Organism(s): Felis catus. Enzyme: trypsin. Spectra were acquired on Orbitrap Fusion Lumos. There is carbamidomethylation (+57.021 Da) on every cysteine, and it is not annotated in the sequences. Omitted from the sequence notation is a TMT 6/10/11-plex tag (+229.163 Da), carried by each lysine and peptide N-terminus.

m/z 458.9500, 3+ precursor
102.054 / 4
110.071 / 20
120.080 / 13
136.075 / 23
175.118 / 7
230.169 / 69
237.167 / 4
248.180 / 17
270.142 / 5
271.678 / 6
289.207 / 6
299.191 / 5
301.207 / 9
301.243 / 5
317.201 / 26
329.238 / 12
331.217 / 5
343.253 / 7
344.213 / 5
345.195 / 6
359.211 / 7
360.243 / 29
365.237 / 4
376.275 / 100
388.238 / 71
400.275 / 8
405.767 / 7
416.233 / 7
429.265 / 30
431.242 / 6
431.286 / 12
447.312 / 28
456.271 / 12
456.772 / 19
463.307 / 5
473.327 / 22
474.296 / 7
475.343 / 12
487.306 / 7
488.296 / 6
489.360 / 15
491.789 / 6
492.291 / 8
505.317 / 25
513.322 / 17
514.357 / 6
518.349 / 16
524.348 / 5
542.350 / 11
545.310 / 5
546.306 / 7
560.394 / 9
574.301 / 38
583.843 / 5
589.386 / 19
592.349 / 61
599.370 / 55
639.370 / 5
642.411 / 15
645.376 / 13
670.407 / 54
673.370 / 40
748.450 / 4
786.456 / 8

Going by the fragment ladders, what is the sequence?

A neutral mass of 1373.828 Da follows from the precursor at m/z 458.9500 with charge 3+.

Reading the y ions from the C-terminus, with water plus a proton (19.018) as the start:
y1 376.275: +357.257 = K(+229.16)
y2 505.317: +129.042 = E
y3 592.349: +87.032 = S
Last y ion to MH+: 782.49 = a gap, not read here

b-ion ladder, read starting at the N-terminus, from a single proton (1.007):
b1 301.207: +300.200 = A with the terminal +229.16
b2 429.265: +128.058 = Q
b3 542.350: +113.085 = L/I
b4 599.370: +57.020 = G
b5 670.407: +71.037 = A

The complement of y 592.349 lies 113.09 from b 670.407: L/I

AQLGAISEK matches; calculated mass 1373.828 Da. Caveat: nothing in these steps tells L from I.

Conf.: 0.99
Interpreted peaks: y1 (376.275), y2 (505.317), y3 (592.349), b1 (301.207), b2 (429.265), b3 (542.350), b4 (599.370), b5 (670.407), y2-H2O (487.306), y4-H2O++ (344.213), a3 (514.357), a5 (642.411), imm E (102.054), tag ion (230.169)